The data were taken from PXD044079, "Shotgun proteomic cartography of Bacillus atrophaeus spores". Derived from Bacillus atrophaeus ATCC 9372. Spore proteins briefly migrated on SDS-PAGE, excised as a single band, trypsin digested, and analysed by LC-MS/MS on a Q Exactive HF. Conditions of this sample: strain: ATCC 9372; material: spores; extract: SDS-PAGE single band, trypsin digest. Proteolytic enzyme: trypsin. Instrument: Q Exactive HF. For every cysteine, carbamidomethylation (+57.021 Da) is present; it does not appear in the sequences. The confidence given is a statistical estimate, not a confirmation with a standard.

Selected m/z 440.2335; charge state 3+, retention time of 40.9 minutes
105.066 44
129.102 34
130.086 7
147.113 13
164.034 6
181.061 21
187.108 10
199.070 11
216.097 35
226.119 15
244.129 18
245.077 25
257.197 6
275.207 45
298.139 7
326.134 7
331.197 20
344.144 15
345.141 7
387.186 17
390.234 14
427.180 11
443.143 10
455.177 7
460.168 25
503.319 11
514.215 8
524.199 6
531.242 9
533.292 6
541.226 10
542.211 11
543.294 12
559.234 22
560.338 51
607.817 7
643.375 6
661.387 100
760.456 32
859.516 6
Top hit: SQEDVVTGLDKK
Estimated probability: 0.99
Modifications: none | Calculated mass: 1317.6776 Da | Share of listed intensity explained: 82% | Backbone bonds with an ion: 10 of 11 | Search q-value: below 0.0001 | Precursor neutral mass: 1317.679 Da
Interpreted peaks:
105.066 44 unknown
129.102 34 y1-18
130.086 7 y1-17
147.113 13 y1
164.034 6 unknown
181.061 21 unknown
187.108 10 y3-17(2+)
199.070 11 b2-17
216.097 35 b2
226.119 15 unknown
244.129 18 internal DK
245.077 25 internal ED
257.197 6 y2-18
275.207 45 y2
298.139 7 unknown
326.134 7 internal EDV-18
331.197 20 y6(2+)
344.144 15 internal EDV
345.141 7 b3
387.186 17 internal TGLD
390.234 14 y3
427.180 11 unknown
443.143 10 b4-17
455.177 7 unknown
460.168 25 b4
503.319 11 y4
514.215 8 unknown
524.199 6 unknown
531.242 9 a5
533.292 6 unknown
541.226 10 b5-18
542.211 11 b5-17
543.294 12 y10-18(2+)
559.234 22 b5
560.338 51 y5
607.817 7 y11-17(2+)
643.375 6 y6-18
661.387 100 y6
760.456 32 y7
859.516 6 y8